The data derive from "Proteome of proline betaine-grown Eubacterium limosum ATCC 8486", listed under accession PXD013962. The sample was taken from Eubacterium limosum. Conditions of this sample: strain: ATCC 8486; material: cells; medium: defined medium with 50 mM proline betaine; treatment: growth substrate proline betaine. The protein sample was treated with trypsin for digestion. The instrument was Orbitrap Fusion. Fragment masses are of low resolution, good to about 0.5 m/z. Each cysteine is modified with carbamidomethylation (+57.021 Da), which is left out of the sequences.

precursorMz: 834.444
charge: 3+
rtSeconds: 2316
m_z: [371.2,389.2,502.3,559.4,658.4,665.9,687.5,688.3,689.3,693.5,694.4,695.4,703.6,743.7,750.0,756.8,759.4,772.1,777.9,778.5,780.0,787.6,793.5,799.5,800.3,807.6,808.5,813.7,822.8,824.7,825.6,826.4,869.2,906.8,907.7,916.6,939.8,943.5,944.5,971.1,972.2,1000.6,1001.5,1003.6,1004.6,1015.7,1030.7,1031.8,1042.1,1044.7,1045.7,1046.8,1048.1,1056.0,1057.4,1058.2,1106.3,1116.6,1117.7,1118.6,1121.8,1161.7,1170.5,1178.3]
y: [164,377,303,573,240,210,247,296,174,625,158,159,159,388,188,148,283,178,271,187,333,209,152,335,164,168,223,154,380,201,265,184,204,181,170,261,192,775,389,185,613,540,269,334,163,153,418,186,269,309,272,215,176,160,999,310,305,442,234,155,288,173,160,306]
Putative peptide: AM(ox)LQDIAALTGGQVISEEVGLELK, near certain
Mods: oxidation on M2
Calculated monoisotopic mass: 2500.3095 Da
Matched intensity: 54%
Cleavages seen: 14 of 23
Identified fragments:
  389.2 y3
  502.3 y4
  559.4 y5
  658.4 y6
  787.6 y7
  916.6 y8
  1003.6 y9
  1116.6 y10
  780.0 y15++
  688.3 b6
  759.4 b7
  943.5 b9
  1044.7 b10
  693.5 b14++
  750.0 b15++
  793.5 b16++
  972.2 b19++
  1000.6 b20++
  1057.4 b21++
  1121.8 b22++
  1178.3 b23++
  371.2 y3-H2O
  1048.1 b21-H2O++
  689.3 b6 M+1
  944.5 b9 M+1
  1004.6 y9 M+1
  1117.7 y10 M+1